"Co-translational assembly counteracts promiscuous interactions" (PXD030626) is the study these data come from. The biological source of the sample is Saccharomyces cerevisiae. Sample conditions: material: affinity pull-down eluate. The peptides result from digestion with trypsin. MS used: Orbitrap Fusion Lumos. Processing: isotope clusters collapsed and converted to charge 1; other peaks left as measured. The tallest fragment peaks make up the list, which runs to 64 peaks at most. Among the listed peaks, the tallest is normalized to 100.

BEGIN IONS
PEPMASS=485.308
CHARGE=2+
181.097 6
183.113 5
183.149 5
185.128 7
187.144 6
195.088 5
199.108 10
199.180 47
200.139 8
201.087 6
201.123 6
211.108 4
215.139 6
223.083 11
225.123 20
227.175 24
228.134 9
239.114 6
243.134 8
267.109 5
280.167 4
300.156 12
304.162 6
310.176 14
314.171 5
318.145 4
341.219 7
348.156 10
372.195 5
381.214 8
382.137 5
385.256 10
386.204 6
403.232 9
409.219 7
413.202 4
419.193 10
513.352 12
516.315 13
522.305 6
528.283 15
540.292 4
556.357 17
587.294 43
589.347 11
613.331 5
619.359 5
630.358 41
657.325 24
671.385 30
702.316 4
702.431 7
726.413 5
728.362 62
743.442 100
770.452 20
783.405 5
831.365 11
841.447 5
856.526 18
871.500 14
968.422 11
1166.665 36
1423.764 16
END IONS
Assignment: LLLNLVER (confidence 0.99)
Molecular formula: C44H80N12O12
Cleavages seen: 6 of 7
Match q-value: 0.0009
Protein: SAGA complex/NuA4 acetyltransferase complex subunit TRA1 (TRA1, P38811)
Protein's organism: Saccharomyces cerevisiae
Order taken from the database: E7-R8
Peak annotations:
ion	m/z
a2	199.180
b2	227.175
y2	304.162
internal LLN	341.219
y3-NH3	386.204
y3	403.232
y4	516.315
y5-NH3	613.331
y5	630.358
y6-NH3	726.413
y6	743.442
y7	856.526